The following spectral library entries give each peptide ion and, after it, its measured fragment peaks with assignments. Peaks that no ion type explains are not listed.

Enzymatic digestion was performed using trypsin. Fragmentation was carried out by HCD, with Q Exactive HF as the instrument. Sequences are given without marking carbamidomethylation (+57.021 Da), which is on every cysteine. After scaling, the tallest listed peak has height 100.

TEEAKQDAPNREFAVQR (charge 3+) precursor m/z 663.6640
175.118 13 y(1)
200.139 5 int AK
201.087 4 int EA
203.102 26 a(2)
231.096 32 b(2)
360.138 20 b(3)
431.177 5 b(4)
543.949 11 y(14)+++
558.794 14 y(9)++
585.798 3 y(10)-NH3++
586.966 16 y(15)+++
594.315 100 y(10)++
629.977 10 y(16)+++
651.826 29 y(11)++
657.662 16 precursor-H2O+++
706.847 5 y(12)-H2O++
707.351 12 y(12)-NH3++
715.857 61 y(12)++
779.908 48 y(13)++
802.352 23 b(7)
815.422 54 y(14)++
870.936 9 y(15)-H2O++
871.434 12 y(15)-NH3++
879.944 80 y(15)++
Assignment confidence: high

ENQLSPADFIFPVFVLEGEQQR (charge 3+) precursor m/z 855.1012
197.128 31 int PV
243.107 10 int NQ
284.124 19 int PAD
344.197 20 int FPV
354.140 26 b(3)-H2O
372.149 18 b(3)
431.240 11 y(3)
485.234 10 b(4)
544.271 16 y(9)-H2O++
554.256 15 b(5)-H2O
560.277 14 y(4)
572.262 9 b(5)
617.300 92 y(5)
691.346 17 int PADFIF
724.874 11 y(12)++
746.341 53 y(6)
859.426 80 y(7)
958.491 44 y(8)
984.455 12 b(9)-H2O
1002.449 27 b(9)
1098.501 10 b(10)-NH3
1105.557 55 y(9)
1115.529 21 b(10)
1204.619 19 y(10)
1262.595 23 b(11)
1301.683 100 y(11)
1448.742 27 y(12)
Assignment confidence: high

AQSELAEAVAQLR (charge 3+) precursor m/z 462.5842
101.071 14 immonium Q
102.055 14 immonium E
175.118 24 y(1)
183.076 11 b(2)-NH3
200.102 17 b(2)
201.086 8 int AE
217.080 10 int SE
271.175 8 y(2)-NH3
288.202 10 y(2)
299.171 7 int VAQ
312.155 10 int SEL-H2O
330.165 10 int SEL
416.263 20 y(3)
487.297 100 y(4)
529.261 8 b(5)
586.368 42 y(5)
600.294 17 b(6)
657.401 33 y(6)
729.338 9 b(7)
786.442 10 y(7)
Assignment confidence: high

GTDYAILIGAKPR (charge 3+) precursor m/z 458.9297
131.081 31 a(2)
136.076 33 immonium Y
141.065 28 b(2)-H2O
157.133 14 int AI-CO
159.076 22 b(2)
175.119 18 y(1)
185.128 15 int AI
251.103 25 int DY-CO
256.092 18 b(3)-H2O
264.665 10 y(5)++
272.172 17 y(2)
279.095 22 int DY
298.212 10 int AIL
321.208 19 y(6)++
350.133 38 int DYA
377.749 16 y(7)++
434.291 26 y(8)++
452.923 9 precursor-H2O+++
463.216 18 int DYAI
469.809 33 y(9)++
471.303 15 y(4)
528.323 100 y(5)
551.343 15 y(10)++
608.855 26 y(11)++
641.409 74 y(6)
754.492 56 y(7)
867.578 17 y(8)
938.621 9 y(9)
Assignment confidence: high

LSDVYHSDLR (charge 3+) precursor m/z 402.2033
72.081 27 immonium V
86.097 100 immonium L/I
110.071 14 immonium H
136.075 28 immonium Y
173.128 6 a(2)
175.118 14 y(1)
201.123 3 b(2)
203.067 6 int SD
288.202 32 y(2)
301.128 3 int YH
302.132 6 int SDV
314.164 8 y(5)++
395.694 5 y(6)++
445.227 4 y(7)++
490.260 9 y(4)
546.255 8 y(9)++
627.318 12 y(5)
790.379 4 y(6)
Assignment confidence: high